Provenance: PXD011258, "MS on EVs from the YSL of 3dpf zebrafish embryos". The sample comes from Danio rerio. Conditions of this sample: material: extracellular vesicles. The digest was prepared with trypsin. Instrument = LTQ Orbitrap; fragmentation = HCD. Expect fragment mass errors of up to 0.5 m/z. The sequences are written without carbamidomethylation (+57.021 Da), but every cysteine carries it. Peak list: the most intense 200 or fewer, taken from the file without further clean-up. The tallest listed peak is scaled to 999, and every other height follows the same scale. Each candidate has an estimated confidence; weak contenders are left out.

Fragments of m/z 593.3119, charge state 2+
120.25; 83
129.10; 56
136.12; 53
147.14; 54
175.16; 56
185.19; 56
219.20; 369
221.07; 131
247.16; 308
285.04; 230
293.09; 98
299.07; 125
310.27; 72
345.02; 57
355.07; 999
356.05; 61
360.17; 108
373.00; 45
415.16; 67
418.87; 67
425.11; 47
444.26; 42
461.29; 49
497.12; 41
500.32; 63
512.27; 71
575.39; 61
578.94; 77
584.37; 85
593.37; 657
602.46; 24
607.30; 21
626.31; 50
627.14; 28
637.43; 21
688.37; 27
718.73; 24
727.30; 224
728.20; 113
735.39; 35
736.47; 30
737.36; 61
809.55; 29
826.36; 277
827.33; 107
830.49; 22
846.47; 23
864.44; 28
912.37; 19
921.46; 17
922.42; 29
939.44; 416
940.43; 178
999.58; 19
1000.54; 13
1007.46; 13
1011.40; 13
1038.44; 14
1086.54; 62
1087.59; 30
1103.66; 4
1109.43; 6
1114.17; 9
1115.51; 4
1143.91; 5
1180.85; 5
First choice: VFLVTNSDYK (0.99)
Modifications: none
Precursor error: +1.3 ppm
Intensity explained: 62%
Backbone bonds with an ion: 9 of 9
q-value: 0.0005
Neutral mass: 1184.609 Da
Stretches of unproven order: none
Identified fragments: 147.14 = y1, 310.27 = y2, 425.11 = y3, 512.27 = y4, 626.31 = y5, 727.30 = y6, 826.36 = y7, 939.44 = y8, 1086.54 = y9, 247.16 = b2, 360.17 = b3, 129.10 = y1-H2O, 293.09 = y2-NH3, 355.07 = y6-H2O^2+, 921.46 = y8-H2O, 922.42 = y8-NH3, 219.20 = a2, 584.37 = precursor-H2O^2+, 120.25 = F immonium, 136.12 = Y immonium, 728.20 = y6 M+1, 827.33 = y7 M+1, 940.43 = y8 M+1, 1087.59 = y9 M+1